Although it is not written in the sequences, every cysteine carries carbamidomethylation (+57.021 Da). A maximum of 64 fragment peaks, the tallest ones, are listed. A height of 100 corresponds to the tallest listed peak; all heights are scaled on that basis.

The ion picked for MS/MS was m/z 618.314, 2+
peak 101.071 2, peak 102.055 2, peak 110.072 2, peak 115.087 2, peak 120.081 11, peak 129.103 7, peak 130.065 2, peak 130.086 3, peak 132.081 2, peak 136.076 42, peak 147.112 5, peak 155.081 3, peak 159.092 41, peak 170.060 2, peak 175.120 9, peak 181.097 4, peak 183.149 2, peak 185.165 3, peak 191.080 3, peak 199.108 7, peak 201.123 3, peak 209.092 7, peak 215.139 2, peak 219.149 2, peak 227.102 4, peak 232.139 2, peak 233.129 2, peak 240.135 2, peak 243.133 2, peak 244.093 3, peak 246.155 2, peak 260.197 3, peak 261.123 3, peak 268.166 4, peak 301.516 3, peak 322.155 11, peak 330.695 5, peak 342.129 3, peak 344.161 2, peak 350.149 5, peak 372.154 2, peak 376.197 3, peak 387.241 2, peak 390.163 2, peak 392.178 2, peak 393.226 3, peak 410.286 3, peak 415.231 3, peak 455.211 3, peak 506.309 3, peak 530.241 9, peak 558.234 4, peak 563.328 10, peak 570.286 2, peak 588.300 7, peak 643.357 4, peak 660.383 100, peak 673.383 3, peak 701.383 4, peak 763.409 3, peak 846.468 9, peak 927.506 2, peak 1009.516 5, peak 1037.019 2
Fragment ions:
* 175.120 = y1 +R
* 246.155 = y2 +A
* 393.226 = y3 +F
* 506.309 = y4 +L
* 563.328 = y5 +G
* 660.383 = y6 +P
* 330.695 = y6 2+
* 846.468 = y7 +W
* 1009.516 = y8 +Y
* 227.102 = b2 +EP
* 390.163 = b3 +Y
* 376.197 = y3-NH3
* 643.357 = y6-NH3
* 209.092 = b2-H2O
* 372.154 = b3-H2O
* 558.234 = b4-H2O
* 102.055 = a1
* 199.108 = a2
* 155.081 = internal PG
* 233.129 = internal PY-CO
* 261.123 = internal PY
* 268.166 = internal PGL
* 322.155 = internal YW-CO
* 350.149 = internal YW
* 415.231 = internal PGLF
* 120.081 = immonium F
* 136.076 = immonium Y
* 159.092 = immonium W
Putative peptide: EPYWPGLFAR
P(correct): 0.99
Calculated mass: 1234.6135 Da
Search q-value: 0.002
Protein: Large ribosomal subunit protein P1 (DPMN_183119, A0A9D4DGM2)
Observed mass: 1234.613 Da
Specificity: one end was not made by the enzyme
Order taken from the database: E1-P2

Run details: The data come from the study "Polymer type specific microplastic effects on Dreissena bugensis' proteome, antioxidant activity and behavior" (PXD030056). organism=Dreissena rostriformis bugensis. Digestive gland lysed in urea/thiourea/CHAPS buffer, sonicated, reduced, alkylated and trypsin-digested in solution; nano-LC on PepMap C18 (50 cm) with 170 min gradient; Q Exactive HF-X data-dependent acquisition, top 15. The sample: material: digestive gland. The digesting enzyme was trypsin. Run on Q Exactive HF-X.